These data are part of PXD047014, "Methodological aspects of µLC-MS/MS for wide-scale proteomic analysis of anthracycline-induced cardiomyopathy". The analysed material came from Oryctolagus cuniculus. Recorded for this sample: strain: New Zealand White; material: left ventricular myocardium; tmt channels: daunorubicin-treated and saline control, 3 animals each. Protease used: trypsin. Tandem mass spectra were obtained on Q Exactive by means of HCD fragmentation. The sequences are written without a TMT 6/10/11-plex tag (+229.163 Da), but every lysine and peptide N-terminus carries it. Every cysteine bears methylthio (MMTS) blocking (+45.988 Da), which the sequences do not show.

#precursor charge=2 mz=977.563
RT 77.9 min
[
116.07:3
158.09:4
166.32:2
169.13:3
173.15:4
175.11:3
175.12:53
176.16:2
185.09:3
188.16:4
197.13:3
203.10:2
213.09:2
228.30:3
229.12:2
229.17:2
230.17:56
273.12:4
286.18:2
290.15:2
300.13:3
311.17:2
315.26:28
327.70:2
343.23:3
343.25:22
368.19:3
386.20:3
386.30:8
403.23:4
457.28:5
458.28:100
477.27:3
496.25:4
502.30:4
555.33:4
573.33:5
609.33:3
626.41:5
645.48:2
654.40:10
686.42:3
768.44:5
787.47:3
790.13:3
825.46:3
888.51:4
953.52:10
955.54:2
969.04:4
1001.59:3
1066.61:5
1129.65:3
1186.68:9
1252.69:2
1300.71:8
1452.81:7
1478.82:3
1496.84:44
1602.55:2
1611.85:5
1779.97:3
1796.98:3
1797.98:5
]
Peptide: IDPVNGQITTIAVLDR
Probability correct: 99%
Runners-up: none
Mods: only the fixed ones; Formula: C83[13C]4H149N22[15N]O27; Calculated mass: 1953.1098 Da; From protein: Cadherin-2 (CDH2, B7NZB4); Residues: 526-541; Precursor neutral mass: 1953.111 Da
Annotation: 158.09 is y(1)-NH3, 169.13 is int. PV-CO, 175.12 is y(1), 185.09 is int. DP-CO, 197.13 is int. PV, 203.10 is int. TT, 213.09 is int. DP, 229.12 is int. LD, 230.17 is whole tag, 273.12 is y(2)-NH3, 286.18 is int. TIA, 290.15 is y(2), 300.13 is int. NGQ, 311.17 is int. PVN, 315.26 is a(1), 343.25 is b(1), 368.19 is int. PVNG, 386.20 is y(3)-NH3, 403.23 is y(3), 458.28 is b(2), 496.25 is int. PVNGQ, 502.30 is y(4), 555.33 is b(3), 573.33 is y(5), 609.33 is int. PVNGQI, 626.41 is a(4), 654.40 is b(4), 686.42 is y(6), 768.44 is b(5), 787.47 is y(7), 825.46 is b(6), 888.51 is y(8), 953.52 is b(7), 969.04 is p-NH3++, 1001.59 is y(9), 1066.61 is b(8), 1129.65 is y(10), 1186.68 is y(11), 1300.71 is y(12), 1452.81 is b(12), 1478.82 is y(14)-H2O, 1496.84 is y(14), 1611.85 is y(15)